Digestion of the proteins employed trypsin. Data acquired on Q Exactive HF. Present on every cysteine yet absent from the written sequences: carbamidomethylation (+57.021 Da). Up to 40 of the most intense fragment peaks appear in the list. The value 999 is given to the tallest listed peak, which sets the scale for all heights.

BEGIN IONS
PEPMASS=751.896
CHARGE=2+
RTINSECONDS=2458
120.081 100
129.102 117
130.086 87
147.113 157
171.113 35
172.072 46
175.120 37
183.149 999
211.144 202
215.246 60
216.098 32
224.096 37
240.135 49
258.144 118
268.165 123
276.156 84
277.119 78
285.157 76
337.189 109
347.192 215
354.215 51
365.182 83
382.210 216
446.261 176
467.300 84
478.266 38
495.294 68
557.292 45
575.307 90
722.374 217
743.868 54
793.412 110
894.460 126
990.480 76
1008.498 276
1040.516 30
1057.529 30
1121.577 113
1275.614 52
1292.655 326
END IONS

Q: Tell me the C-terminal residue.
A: Lysine [K].

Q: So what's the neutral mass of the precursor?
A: 1501.777 Da, which is the difference m/z − 1.00728 multiplied by 2.

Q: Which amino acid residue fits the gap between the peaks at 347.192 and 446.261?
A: The peaks are 99.069 apart, matching valine (V) with residue mass 99.068.

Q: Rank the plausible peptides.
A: PIGNLNTAFEVAEK
Estimated confidence: 0.99

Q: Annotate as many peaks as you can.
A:
147.11 y1
276.16 y2
347.19 y3
446.26 y4
575.31 y5
722.37 y6
793.41 y7
894.46 y8
1008.50 y9
1121.58 y10
1292.66 y12
211.14 b2
268.17 b3
382.21 b4
495.29 b5
1057.53 b10
129.10 y1-H2O
130.09 y1-NH3
258.14 y2-H2O
557.29 y5-H2O
990.48 y9-H2O
1275.61 y12-NH3
365.18 b4-NH3
478.27 b5-NH3
1040.52 b10-NH3
183.15 a2
354.22 a4
467.30 a5
171.11 int IG
172.07 int GN
216.10 int NT
277.12 int FE
285.16 int IGN
120.08 F immonium

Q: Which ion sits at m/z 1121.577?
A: For m/z 1121.577, the assignment is y10: the last 10 residues (LNTAFEVAEK), charge 1+.

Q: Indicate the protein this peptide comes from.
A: Alpha-actinin-3 (Actn3, O88990), residues 214 to 227.